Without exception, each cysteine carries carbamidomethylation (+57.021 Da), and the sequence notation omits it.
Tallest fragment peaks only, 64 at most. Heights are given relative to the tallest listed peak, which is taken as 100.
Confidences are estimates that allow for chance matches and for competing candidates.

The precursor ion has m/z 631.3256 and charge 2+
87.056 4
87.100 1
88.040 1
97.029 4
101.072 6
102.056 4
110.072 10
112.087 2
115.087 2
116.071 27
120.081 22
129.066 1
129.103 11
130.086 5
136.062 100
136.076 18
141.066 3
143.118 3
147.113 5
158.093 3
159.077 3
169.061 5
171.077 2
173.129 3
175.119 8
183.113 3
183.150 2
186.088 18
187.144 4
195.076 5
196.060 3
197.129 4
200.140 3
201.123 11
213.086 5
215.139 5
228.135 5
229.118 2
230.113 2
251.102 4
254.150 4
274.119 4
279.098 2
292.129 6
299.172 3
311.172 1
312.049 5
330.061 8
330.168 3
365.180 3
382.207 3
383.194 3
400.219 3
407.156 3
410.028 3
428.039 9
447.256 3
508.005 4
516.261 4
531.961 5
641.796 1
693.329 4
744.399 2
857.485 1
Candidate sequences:
1. ANITLDYQLNP | confident
Formula: C56H88N14O19
Calculated monoisotopic mass: 1260.6350 Da
Explained intensity: 26%
Observed mass: 1260.637 Da
Order not fixed by the main ion series: A1-N2, L5-L9
Fragment annotation:
116.071,y1 +P
230.113,y2 +N
186.088,b2 +AN
299.172,b3 +I
400.219,b4 +T
213.086,y2-NH3
169.061,b2-NH3
382.207,b4-H2O
383.194,b4-NH3
158.093,a2
330.168,TLD internal
407.156,DYQ internal
87.056,imm. N
88.040,imm. D
101.072,imm. Q
136.076,imm. Y

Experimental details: The specimen is from Klebsiella pneumoniae. Phosphoproteomics of bacteria using a phosphopeptide enrichment protocol designed to identify over 1000 phosphopeptides from a single bacterial sample, used to define serine/threonine phosphorylation motifs. Experimental condition: extract: phosphopeptide enrichment. The protein sample was treated with trypsin for digestion. The experiment used TripleTOF 5600 as its mass spectrometer.